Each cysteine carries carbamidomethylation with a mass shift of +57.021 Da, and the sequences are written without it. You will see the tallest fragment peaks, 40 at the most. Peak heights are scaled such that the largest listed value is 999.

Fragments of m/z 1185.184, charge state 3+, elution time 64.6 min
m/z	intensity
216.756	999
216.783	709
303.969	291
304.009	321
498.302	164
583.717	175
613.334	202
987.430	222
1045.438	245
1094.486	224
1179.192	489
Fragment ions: precursor-H2O 3+ = 1179.192, y19 2+ = 1045.438, b20 2+ = 1094.486, b18 2+ = 987.430, b5 = 613.334, b4 = 498.302
Candidate sequences:
1) RLLDDISNGYDDSEEGGHTLGDSSYSYETTEK (confidence 0.60)
Neutral mass: 3552.530 Da

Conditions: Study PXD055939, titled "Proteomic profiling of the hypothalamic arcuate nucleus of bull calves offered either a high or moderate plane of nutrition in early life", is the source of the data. The sample originates from Bos taurus. Tissue homogenised with beads, protein extracted and digested with the PreOmics iST kit; peptides in 3% acetonitrile/0.1% formic acid analysed by label-free nanoLC-MS/MS on an M-Class UPLC coupled to a Q Exactive HF-X; MaxQuant/Andromeda search. Recorded for this sample: material: hypothalamic arcuate nucleus. Proteins were proteolysed with trypsin. Peptide fragmentation: HCD.